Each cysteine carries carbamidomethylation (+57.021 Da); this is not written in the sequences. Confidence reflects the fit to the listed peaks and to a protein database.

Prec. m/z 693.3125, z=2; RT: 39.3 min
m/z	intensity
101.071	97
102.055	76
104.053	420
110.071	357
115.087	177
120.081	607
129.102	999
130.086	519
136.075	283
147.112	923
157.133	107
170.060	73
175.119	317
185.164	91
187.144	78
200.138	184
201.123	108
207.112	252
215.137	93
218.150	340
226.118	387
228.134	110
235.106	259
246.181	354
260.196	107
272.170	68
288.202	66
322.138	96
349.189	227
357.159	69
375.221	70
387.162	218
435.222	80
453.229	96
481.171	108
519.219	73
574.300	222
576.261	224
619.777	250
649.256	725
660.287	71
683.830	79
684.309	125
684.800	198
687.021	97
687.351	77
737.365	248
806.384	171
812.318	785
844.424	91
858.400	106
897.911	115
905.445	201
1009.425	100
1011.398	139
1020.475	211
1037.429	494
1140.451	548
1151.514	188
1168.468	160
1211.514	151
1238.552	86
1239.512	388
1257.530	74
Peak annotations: 147.112 [y1 +K], 218.150 [y2 +A], 349.189 [y3 +M], 574.300 [y5 +PQ], 737.365 [y6 +Y], 387.162 [b3 +RDD], 649.256 [b5 +FD], 812.318 [b6 +Y], 1037.429 [b8 +PQ], 519.219 [b8++], 1168.468 [b9 +M], 1239.512 [b10 +A], 129.102 [y1-H2O], 130.086 [y1-NH3], 200.138 [y2-H2O], 201.123 [y2-NH3], 1211.514 [a10], 684.309 [precursor-H2O++], 684.800 [precursor-NH3++], 226.118 [internal-PQ], 357.159 [internal-PQM], 101.071 [immonium Q], 104.053 [immonium M], 120.081 [immonium F], 136.075 [immonium Y]
Peptide call: RDDFDYPQMAK [0.95]
Calculated monoisotopic mass: 1384.6082 Da
Bond coverage: 6 of 10
Species: Nasonia vitripennis
Order taken from the database: R1-D3, F4-D5, P7-Q8
Probable second peptide in the scan: FSMDVCRDEVK [z=2] - 235.106 [b2], 246.181 [y2], 375.221 [y3], 481.171 [b4], 806.384 [y6], 905.445 [y7], 1011.398 [b8], 1020.475 [y8], 1151.514 [y9], 1238.552 [y10]

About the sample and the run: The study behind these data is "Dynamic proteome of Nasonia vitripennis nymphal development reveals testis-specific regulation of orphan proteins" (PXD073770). The sample was obtained from Nasonia vitripennis. Digestion of the proteins employed trypsin. Run on Q Exactive HF.